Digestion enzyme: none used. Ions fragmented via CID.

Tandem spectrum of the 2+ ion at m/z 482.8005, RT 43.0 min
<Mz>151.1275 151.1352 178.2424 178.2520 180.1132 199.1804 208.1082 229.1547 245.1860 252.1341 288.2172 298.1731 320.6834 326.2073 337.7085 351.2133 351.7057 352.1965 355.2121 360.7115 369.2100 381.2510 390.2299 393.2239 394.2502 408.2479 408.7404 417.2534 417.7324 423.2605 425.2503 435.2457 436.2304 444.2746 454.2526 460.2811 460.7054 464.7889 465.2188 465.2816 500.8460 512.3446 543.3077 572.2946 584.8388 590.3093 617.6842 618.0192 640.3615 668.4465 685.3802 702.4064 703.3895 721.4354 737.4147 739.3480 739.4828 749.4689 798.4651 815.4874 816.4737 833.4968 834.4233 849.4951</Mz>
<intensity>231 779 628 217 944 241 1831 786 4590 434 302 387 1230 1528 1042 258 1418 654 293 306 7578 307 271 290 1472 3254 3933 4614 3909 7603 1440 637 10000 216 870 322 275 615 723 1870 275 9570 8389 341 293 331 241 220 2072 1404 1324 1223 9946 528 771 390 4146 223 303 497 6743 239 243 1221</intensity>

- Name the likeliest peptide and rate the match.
  - QPARPGLLL	99%

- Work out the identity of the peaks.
  - b2-H2O, 208.1082
- y2, 245.1860
- b7-H2O^2, 351.7057
- b7-NH3^2, 352.1965
- b7^2, 360.7115
- int(PGLL), 381.2510
- b8-H2O^2, 408.2479
- b8-NH3^2, 408.7404
- b8^2, 417.2534
- b4-H2O, 435.2457
- b4-NH3, 436.2304
- y5, 512.3446
- b6-NH3, 590.3093
- y6, 668.4465
- b7-H2O, 702.4064
- b7-NH3, 703.3895
- y7, 739.4828
- b8-H2O, 815.4874
- b8-NH3, 816.4737
- b8, 833.4968
Probably mixed in: MIRAAPPPL, 2+, precursor 483.28. Ions: y2 229.1547, y3 326.2073, y4 423.2605, b5 543.3077, b6 640.3615, y7 721.4354, b7 737.4147